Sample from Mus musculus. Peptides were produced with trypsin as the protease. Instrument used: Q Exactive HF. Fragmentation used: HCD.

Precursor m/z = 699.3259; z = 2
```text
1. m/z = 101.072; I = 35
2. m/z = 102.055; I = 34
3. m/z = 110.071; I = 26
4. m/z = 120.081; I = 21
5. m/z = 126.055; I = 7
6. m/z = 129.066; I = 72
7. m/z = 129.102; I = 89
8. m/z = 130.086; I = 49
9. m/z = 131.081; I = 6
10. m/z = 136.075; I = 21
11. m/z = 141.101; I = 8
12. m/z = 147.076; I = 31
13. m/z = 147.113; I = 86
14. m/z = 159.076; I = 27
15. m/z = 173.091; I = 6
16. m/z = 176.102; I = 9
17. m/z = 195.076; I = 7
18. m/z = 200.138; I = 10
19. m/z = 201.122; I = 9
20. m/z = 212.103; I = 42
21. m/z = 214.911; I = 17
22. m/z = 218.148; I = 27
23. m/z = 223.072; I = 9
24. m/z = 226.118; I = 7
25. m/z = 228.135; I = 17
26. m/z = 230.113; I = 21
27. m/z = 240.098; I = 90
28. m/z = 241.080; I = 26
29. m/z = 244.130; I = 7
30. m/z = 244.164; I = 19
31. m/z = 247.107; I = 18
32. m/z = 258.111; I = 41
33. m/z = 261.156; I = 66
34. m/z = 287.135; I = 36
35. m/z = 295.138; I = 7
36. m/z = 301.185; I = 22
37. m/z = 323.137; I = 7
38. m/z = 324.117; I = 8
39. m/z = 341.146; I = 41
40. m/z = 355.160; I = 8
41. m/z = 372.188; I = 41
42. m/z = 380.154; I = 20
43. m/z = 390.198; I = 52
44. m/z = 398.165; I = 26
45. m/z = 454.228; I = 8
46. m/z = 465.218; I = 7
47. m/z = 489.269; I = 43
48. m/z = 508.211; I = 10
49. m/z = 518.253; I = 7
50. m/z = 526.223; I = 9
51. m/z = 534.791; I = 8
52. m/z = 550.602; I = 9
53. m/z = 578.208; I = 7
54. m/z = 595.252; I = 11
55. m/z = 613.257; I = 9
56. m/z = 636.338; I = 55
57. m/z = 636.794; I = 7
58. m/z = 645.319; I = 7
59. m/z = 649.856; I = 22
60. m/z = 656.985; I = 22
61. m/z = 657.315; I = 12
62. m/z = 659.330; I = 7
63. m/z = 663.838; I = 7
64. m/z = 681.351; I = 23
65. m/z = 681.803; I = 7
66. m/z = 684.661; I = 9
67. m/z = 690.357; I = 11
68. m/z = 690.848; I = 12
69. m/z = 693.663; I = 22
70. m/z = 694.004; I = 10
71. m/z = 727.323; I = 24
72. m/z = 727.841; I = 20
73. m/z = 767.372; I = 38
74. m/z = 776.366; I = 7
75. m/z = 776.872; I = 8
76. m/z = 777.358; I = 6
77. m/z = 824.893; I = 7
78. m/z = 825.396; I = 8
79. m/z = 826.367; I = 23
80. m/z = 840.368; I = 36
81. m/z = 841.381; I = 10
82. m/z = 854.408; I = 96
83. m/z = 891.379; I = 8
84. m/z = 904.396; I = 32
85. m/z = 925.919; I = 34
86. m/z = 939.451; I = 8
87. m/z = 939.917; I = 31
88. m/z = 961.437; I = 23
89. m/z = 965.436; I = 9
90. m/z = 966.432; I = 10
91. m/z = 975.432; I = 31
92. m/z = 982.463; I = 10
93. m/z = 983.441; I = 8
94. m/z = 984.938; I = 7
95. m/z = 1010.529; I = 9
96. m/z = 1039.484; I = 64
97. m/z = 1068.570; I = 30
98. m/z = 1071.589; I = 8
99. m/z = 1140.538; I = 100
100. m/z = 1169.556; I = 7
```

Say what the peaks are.
147.11: y1 +K
261.16: y2 +N
390.20: y3 +E
489.27: y4 +V
636.34: y5 +F
767.37: y6 +M
854.41: y7 +S
982.46: y8 +Q
1039.48: y9 +G
1140.54: y10 +T
258.11: b2 +EQ
129.10: y1-H2O
130.09: y1-NH3
244.13: y2-NH3
372.19: y3-H2O
965.44: y8-NH3
240.10: b2-H2O
241.08: b2-NH3
341.15: b3-H2O
398.17: b4-H2O
526.22: b5-H2O
613.26: b6-H2O
891.38: b8-H2O
102.06: a1
230.11: a2
131.08: internal-TG-CO
159.08: internal-TG
287.14: internal-QTG
465.22: internal-SMFV
101.07: immonium Q
120.08: immonium F
966.43: y8-NH3 iso1

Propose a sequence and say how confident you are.
EQTGQSMFVENK (confident)